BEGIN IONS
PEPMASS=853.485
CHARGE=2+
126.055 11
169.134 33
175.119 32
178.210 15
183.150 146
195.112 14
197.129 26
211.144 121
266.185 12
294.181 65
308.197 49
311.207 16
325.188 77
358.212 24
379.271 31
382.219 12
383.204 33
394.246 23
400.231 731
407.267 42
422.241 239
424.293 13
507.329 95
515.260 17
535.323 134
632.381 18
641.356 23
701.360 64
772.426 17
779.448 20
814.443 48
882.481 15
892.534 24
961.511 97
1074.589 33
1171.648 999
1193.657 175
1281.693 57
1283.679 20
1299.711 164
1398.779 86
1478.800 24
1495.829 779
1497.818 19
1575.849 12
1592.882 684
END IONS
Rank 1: LPPVQPIFISVDPQR (highly likely, 85%) or LPPVQPLFISVDPQR (less likely, 10%)
Mods: none; Chemical formula: C80H128N20O21; Matched intensity: 93%
Explained peaks, taking the likeliest candidate: 169.134: PV-CO internal; 175.119: y1; 183.150: a2; 195.112: PP internal; 197.129: PV internal; 211.144: b2; 294.181: PPV internal; 308.197: b3; 325.188: PVQ internal; 358.212: PIF internal; 379.271: a4; 382.219: y3-H2O; 383.204: y3-NH3; 400.231: y3; 407.267: b4; 422.241: PPVQ internal; 507.329: a5; 515.260: y4; 535.323: b5; 632.381: b6; 641.356: y11-H2O 2+; 701.360: y6; 814.443: y7; 892.534: b8; 961.511: y8; 1074.589: y9; 1171.648: y10; 1281.693: y11-H2O; 1299.711: y11; 1398.779: y12; 1478.800: y13-NH3; 1495.829: y13; 1575.849: y14-NH3; 1592.882: y14

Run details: The study covers Spodoptera frugiperda and Trichoplusia ni. Sample conditions: strain: High Five; material: cells; extract: tryptic peptides, high pH reversed-phase prefractionated; method: MaxQuant Andromeda peak list, HCD FTMS. Proteolysis: trypsin. Fragment peaks have been charge-reduced to 1+ wherever their charge could be determined.